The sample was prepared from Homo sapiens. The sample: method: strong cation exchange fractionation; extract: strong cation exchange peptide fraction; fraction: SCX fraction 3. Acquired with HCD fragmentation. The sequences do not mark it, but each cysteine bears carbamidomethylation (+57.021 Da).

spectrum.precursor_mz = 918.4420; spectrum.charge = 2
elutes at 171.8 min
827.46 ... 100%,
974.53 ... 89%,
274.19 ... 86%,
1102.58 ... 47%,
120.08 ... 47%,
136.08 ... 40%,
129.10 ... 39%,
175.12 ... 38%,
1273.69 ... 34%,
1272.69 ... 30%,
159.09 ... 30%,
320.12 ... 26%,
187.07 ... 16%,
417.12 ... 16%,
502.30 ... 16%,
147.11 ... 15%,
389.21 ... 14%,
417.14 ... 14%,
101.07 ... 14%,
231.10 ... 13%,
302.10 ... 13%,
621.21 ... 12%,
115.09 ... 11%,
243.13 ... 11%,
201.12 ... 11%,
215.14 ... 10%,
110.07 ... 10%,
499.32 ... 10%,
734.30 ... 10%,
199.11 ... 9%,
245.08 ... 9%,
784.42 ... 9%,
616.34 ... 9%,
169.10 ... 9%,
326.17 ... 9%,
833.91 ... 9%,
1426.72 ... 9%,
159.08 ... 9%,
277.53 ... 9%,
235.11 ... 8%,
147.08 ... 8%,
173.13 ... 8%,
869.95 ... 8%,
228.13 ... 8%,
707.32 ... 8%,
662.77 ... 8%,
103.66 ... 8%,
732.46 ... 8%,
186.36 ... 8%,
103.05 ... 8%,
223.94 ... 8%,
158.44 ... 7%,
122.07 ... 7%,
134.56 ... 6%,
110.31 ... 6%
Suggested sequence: DADDFGLQFPLDLDVR (prob. 99%)
Chemical formula: C82H122N20O28 | Precursor mass error: -2.3 ppm | Taxon: Homo sapiens | Observed mass: 1834.869 Da | Order taken from the database: D1-A2, P10-D12
Ions assigned: {"101.07": "imm Q", "120.08": "imm F", "159.08": "a2", "175.12": "y1", "187.07": "b2", "274.19": "y2", "302.10": "b3", "320.12": "int. DFG", "326.17": "int. PLD", "389.21": "y3", "417.12": "b4", "502.30": "y4", "621.21": "b6", "734.30": "b7", "827.46": "y7", "974.53": "y8", "1102.58": "y9", "1272.69": "y11", "1273.69": "y11 isotope"}